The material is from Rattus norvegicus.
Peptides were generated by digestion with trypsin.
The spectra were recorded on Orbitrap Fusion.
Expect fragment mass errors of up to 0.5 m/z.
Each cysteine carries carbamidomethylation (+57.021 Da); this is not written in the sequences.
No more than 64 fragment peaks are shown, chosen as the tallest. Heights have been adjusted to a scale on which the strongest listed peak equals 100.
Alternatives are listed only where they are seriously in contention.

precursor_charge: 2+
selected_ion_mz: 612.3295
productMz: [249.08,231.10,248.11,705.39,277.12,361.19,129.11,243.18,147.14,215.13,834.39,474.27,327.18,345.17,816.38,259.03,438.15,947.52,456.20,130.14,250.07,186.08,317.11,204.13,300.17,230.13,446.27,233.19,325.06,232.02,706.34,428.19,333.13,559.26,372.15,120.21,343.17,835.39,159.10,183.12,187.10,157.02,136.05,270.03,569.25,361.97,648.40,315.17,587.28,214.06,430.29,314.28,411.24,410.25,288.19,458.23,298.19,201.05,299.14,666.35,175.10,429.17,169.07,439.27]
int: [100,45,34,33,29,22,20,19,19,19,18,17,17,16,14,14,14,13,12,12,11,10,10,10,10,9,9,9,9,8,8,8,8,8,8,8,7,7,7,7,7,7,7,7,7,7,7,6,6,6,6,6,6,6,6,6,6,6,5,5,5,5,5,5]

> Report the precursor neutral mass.
1222.644 Da, where the mass equals 2 times (m/z − 1.00728).

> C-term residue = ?
Lysine (K).

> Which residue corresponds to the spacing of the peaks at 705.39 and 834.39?
Observed difference: 129.00. Matching residue: glutamate (E). Residue mass: 129.04.

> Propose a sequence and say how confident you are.
EFLEGSSLITK [0.99]

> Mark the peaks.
[(147.14, "y1"), (248.11, "y2"), (361.19, "y3"), (474.27, "y4"), (648.40, "y6"), (705.39, "y7"), (834.39, "y8"), (947.52, "y9"), (277.12, "b2"), (129.11, "y1-H2O"), (230.13, "y2-H2O"), (231.10, "y2-NH3"), (343.17, "y3-H2O"), (456.20, "y4-H2O"), (816.38, "y8-H2O"), (259.03, "b2-H2O"), (372.15, "b3-H2O"), (249.08, "a2"), (706.34, "y7 isotope")]

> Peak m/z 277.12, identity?
m/z 277.12 corresponds to b2, i.e. the first 2 residues (EF), charge 1+.